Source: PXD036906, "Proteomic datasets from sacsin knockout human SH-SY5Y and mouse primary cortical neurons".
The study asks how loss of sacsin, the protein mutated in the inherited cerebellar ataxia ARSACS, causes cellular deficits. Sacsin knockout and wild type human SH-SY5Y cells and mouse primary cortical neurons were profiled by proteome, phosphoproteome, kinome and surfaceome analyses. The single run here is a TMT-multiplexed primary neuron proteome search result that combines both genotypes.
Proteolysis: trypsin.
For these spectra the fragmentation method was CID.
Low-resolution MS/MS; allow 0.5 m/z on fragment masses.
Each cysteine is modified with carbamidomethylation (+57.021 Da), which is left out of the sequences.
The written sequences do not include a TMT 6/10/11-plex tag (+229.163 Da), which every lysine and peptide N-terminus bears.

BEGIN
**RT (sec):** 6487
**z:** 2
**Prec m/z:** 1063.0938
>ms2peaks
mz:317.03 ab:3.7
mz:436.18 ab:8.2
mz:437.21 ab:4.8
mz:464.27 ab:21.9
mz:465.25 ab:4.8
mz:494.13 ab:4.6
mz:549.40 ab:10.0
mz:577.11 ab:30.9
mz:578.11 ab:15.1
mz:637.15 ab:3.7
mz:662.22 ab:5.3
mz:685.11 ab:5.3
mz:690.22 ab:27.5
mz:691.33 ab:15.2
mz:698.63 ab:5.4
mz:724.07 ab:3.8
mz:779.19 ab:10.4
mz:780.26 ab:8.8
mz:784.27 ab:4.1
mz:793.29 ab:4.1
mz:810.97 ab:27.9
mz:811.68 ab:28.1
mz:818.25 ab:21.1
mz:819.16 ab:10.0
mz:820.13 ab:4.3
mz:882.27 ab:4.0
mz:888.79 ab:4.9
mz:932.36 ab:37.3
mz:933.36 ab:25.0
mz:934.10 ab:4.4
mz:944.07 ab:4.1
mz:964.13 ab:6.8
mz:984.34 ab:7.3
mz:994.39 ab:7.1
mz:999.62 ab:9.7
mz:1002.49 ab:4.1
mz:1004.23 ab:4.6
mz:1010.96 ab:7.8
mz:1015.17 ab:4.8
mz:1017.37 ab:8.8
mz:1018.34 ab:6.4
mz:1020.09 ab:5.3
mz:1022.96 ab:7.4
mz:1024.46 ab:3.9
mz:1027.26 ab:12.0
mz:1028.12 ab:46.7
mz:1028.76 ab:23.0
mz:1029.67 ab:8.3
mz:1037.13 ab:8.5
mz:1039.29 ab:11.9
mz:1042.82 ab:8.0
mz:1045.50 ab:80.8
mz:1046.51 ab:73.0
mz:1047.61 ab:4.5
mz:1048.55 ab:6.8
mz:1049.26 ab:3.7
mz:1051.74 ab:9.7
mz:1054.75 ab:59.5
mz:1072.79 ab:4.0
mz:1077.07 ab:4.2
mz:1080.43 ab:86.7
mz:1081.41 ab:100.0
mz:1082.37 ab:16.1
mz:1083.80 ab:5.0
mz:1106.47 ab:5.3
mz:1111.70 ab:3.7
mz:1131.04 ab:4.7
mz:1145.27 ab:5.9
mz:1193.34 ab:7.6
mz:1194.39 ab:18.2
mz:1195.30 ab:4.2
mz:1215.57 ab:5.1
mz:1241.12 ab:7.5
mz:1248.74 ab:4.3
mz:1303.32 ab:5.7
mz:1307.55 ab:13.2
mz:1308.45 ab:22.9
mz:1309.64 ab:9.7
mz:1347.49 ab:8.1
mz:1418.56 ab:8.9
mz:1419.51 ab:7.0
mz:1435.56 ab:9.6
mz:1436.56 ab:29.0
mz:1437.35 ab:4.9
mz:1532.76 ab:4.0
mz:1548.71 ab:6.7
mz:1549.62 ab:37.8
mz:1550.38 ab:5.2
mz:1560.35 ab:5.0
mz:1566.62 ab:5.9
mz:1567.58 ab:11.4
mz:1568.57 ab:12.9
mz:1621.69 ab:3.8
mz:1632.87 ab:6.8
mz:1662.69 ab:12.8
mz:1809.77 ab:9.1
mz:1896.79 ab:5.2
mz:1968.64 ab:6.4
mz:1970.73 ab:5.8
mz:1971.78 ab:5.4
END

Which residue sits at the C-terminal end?
R (arginine).

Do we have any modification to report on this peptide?
No, none.

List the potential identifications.
SFIIQNIPGFWVTAFR (99%)

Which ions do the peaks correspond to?
1080.43	y9
1045.50	b7
1054.75	parent-NH3++
932.36	b6
577.11	b3
690.22	b4
933.36	b6 isotope
464.27	b2
818.25	b5
691.33	b4 isotope
578.11	b3 isotope
1307.55	y11
779.19	y6
549.40	a3
819.16	b5 isotope
1435.56	y12
1418.56	y12-NH3
1017.37	a7
436.18	a2
1419.51	y12-NH3 isotope
1548.71	y13
662.22	a4
465.25	b2 isotope
494.13	y4
1532.76	b11
317.03	b1

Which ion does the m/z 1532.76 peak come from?
Identity of m/z 1532.76: b11 - the first 11 residues (SFIIQNIPGFW), charge 1+.